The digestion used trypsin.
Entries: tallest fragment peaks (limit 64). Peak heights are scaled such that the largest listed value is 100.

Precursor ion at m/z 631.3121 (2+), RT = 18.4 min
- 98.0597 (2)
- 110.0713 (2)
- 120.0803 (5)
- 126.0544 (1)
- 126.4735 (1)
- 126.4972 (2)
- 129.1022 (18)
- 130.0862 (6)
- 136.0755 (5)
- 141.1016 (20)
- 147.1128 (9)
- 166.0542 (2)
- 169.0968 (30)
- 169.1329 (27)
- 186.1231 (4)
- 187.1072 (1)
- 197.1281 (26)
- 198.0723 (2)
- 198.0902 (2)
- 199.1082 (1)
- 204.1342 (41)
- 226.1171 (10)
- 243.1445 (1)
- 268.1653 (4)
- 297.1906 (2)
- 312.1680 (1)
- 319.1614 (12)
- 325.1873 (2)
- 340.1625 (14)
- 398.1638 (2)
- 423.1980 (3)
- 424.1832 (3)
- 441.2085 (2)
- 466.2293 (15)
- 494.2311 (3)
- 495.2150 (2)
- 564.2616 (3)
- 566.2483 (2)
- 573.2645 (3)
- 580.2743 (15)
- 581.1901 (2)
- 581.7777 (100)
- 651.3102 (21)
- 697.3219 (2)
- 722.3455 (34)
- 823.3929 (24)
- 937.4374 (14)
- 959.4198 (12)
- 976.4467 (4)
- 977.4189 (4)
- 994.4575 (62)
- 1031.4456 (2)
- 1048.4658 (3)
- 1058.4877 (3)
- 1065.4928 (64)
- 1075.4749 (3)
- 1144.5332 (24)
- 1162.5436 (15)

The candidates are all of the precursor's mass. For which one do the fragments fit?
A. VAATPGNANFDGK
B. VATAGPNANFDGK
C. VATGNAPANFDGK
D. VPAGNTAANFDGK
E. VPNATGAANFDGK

Choose D, VPAGNTAANFDGK. Counting the matched b and y ions gives 9 for A, 9 for B, 9 for C, 17 for D and 12 for E.

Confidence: very high
Labelled peaks: 581.7777 -> y12^2, 1065.4928 -> y11, 994.4575 -> y10, 204.1342 -> y2, 722.3455 -> y7, 169.0968 -> internal PA, 169.1329 -> a2, 197.1281 -> b2, 823.3929 -> y8, 1144.5332 -> y12-18, 651.3102 -> y6, 141.1016 -> internal PA-28, 129.1022 -> y1-18, 1162.5436 -> y12, 466.2293 -> y4, 580.2743 -> y5, 340.1625 -> internal PAGN, 937.4374 -> y9, 319.1614 -> y3, 226.1171 -> internal PAG, 147.1128 -> y1, 130.0862 -> y1-17, 120.0803 -> Imm-F, 186.1231 -> y2-18, 976.4467 -> y10-18, 268.1653 -> b3, 1048.4658 -> y11-17, 573.2645 -> y12-17^2, 1058.4877 -> b11, 441.2085 -> internal PAGNT, 297.1906 -> a4, 325.1873 -> b4, 187.1072 -> y2-17